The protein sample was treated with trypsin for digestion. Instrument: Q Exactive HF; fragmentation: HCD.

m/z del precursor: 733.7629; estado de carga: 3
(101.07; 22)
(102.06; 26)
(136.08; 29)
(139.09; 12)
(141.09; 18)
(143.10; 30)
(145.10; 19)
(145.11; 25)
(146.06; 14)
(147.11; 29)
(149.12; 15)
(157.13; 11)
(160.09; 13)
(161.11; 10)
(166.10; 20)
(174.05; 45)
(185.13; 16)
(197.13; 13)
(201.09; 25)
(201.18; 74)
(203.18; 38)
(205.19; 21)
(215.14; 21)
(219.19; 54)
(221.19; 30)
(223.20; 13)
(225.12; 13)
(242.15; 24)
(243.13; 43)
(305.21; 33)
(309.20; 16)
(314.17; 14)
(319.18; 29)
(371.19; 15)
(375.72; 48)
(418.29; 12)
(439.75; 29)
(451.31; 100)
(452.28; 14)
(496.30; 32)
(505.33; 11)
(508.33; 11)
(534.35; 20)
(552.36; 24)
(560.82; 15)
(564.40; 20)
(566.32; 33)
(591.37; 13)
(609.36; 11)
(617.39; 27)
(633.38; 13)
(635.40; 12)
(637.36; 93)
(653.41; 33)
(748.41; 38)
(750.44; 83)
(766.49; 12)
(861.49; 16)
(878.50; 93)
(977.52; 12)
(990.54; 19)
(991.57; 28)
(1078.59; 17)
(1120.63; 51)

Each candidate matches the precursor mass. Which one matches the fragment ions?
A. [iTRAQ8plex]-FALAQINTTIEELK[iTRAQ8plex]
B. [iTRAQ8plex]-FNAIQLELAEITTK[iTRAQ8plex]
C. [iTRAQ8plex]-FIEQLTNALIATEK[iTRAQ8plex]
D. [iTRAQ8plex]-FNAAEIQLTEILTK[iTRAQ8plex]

Chosen: B ([iTRAQ8plex]-FNAIQLELAEITTK[iTRAQ8plex]).

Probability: 99%
Fragment matches: 101.07 (Imm-Q) | 102.06 (Imm-E) | 305.21 (whole tag) | 314.17 (internal ELA) | 371.19 (internal QLE) | 439.75 (y5-NH3++) | 451.31 (y1) | 452.28 (b1) | 534.35 (y2-H2O) | 552.36 (y2) | 566.32 (b2) | 609.36 (a3) | 635.40 (y3-H2O) | 637.36 (b3) | 653.41 (y3) | 750.44 (b4) | 766.49 (y4) | 878.50 (b5) | 991.57 (b6) | 1120.63 (b7)